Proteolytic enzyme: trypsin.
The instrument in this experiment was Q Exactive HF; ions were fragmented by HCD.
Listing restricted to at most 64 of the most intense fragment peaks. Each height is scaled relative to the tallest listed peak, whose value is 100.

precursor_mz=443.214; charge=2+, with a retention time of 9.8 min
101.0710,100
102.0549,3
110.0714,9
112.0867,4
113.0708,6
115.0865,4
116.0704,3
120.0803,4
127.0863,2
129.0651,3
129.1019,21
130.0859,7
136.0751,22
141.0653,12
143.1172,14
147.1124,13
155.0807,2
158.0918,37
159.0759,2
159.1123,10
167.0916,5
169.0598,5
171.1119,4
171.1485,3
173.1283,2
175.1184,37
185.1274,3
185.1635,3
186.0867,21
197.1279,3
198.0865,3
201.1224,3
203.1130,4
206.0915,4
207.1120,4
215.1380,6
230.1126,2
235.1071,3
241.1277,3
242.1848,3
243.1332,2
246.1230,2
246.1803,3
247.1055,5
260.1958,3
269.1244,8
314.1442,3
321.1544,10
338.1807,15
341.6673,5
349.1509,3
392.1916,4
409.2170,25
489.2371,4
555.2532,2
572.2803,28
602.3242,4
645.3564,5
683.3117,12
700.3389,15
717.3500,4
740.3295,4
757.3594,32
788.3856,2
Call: [Carbamidomethyl]-AGQYAYR (85%); none of these (15%)
Modified residues: carbamidomethylation on the N-terminus | Formula: C39H56N12O12 | Calculated monoisotopic mass: 884.4141 Da | Matched intensity: 64% | Bonds covered: 6 of 6 | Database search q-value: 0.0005 | Precursor neutral mass: 884.413 Da | Residues the ladder does not order: none
Assignments: 175.1184: y1, 338.1807: y2, 409.2170: y3, 572.2803: y4, 700.3389: y5, 757.3594: y6, 129.0651: b1, 186.0867: b2, 314.1442: b3, 321.1544: y2-NH3, 392.1916: y3-NH3, 555.2532: y4-NH3, 683.3117: y5-NH3, 740.3295: y6-NH3, 101.0710: a1, 158.0918: a2, 207.1120: internal-YA-CO, 235.1071: internal-YA, 349.1509: internal-GQY, 112.0867: imm. R-NH3, 136.0751: imm. Y